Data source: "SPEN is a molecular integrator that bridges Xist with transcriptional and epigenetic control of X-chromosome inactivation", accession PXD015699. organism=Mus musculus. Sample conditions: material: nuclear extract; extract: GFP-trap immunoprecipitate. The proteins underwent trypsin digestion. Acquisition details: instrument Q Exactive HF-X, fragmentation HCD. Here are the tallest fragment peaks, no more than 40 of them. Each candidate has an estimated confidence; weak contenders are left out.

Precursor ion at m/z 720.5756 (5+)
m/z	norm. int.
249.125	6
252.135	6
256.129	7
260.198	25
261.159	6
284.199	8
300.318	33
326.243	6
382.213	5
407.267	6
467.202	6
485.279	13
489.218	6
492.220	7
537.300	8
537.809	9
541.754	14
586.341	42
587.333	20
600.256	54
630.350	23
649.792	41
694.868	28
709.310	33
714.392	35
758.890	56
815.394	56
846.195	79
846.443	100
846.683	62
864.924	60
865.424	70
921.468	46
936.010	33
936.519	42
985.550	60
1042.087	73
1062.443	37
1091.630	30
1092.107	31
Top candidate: AFTDSRDDMALGHVIVLLQQEWPRGENLFLK, 0.90
PTMs: none
Molecular formula: C162H252N44O47S
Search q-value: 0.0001
Protein's organism: Mus musculus
Precursor neutral mass: 3597.842 Da
Residues whose order the peaks leave open: A1-H13, L18-Q19, P23-L28, L30-K31
Assignments: 1042.087 y17^2+, 865.424 b16^2+ isotope, 985.550 y16^2+, 864.924 b16^2+, 815.394 b15^2+, 758.890 y12^2+, 921.468 b17^2+, 936.519 y15^2+ isotope, 709.310 b13^2+, 936.010 y15^2+, 1091.630 y18^2+, 694.868 y11^2+, 260.198 y2, 630.350 y10^2+, 537.300 y9^2+, 261.159 internal-LF, 249.125 internal-FT, 326.243 internal-IVL, 407.267 y3